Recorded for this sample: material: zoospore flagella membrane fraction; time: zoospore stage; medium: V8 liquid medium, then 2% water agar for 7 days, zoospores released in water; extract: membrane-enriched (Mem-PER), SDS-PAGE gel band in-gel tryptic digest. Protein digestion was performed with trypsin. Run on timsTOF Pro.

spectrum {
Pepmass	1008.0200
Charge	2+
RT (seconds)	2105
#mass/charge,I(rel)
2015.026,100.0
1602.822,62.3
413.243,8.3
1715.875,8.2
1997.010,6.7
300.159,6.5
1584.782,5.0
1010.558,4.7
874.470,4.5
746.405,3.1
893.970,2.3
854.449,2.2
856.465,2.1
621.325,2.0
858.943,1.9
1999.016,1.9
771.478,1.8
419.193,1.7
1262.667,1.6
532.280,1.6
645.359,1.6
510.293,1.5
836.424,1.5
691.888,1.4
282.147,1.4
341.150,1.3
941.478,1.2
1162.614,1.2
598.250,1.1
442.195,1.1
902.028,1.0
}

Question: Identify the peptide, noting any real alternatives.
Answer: EVALPQDTSSIQTLLDER (99%)

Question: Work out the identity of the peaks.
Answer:
  1602.82 y14
  413.24 b4
  1715.88 y15
  300.16 b3
  1584.78 y14-H2O
  874.47 y7
  746.41 y6
  893.97 y16²⁺
  854.45 b8
  856.47 y7-H2O
  621.33 b6-NH3
  419.19 y3
  1262.67 y11
  532.28 y4
  645.36 y5
  510.29 b5
  836.42 b8-H2O
  282.15 b3-H2O
  341.15 internal-PQD
  941.48 b9
  442.20 internal-PQDT

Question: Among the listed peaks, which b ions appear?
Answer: b3, b4, b5, b8 and b9.

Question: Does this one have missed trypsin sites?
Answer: None.

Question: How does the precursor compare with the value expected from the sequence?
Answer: Using the theoretical m/z of 1008.0182, one obtains an error of +1.8 ppm.

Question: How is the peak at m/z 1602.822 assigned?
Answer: The annotation at m/z 1602.822 is y14, which stands for the last 14 residues (PQDTSSIQTLLDER), charge 1+.